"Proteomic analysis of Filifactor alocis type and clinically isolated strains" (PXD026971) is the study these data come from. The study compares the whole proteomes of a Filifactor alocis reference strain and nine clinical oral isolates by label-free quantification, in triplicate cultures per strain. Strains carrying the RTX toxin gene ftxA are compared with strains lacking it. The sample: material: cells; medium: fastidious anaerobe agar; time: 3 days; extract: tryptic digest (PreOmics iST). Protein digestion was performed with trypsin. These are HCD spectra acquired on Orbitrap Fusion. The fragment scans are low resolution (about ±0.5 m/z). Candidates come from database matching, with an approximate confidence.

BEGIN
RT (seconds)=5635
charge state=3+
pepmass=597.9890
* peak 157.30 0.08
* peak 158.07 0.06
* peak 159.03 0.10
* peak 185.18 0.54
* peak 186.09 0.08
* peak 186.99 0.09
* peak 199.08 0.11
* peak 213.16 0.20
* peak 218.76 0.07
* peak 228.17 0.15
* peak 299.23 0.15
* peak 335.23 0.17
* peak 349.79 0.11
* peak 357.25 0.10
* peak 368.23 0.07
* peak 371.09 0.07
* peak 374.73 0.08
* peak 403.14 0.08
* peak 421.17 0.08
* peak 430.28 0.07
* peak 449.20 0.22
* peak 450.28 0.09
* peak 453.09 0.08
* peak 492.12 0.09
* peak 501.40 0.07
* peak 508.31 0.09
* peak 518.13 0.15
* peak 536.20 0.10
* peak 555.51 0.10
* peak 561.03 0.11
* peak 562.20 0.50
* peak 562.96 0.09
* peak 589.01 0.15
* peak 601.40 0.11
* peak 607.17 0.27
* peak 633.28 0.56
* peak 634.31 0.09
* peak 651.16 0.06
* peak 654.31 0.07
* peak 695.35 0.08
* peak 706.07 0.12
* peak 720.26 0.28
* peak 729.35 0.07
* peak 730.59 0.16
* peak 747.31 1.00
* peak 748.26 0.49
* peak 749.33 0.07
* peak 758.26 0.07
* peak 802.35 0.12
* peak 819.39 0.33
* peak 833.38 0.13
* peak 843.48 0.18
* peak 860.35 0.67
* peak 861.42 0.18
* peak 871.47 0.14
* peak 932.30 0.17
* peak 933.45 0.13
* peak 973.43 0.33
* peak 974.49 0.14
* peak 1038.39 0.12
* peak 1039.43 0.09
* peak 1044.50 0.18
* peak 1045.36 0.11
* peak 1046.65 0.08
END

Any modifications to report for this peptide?
No, none to report.

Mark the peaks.
335.23 y3; 449.20 y4; 562.20 y5; 633.28 y6; 747.31 y7; 860.35 y8; 973.43 y9; 1044.50 y10; 654.31 y12^2; 213.16 b2; 819.39 b8; 932.30 b9; 185.18 a2; 371.09 a4; 720.26 b14-H2O^2 or a7; 450.28 y4 iso1; 634.31 y6 iso1; 861.42 y8 iso1; 974.49 y9 iso1

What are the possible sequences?
VIDASDFAIINAINSTK, near certain, 99%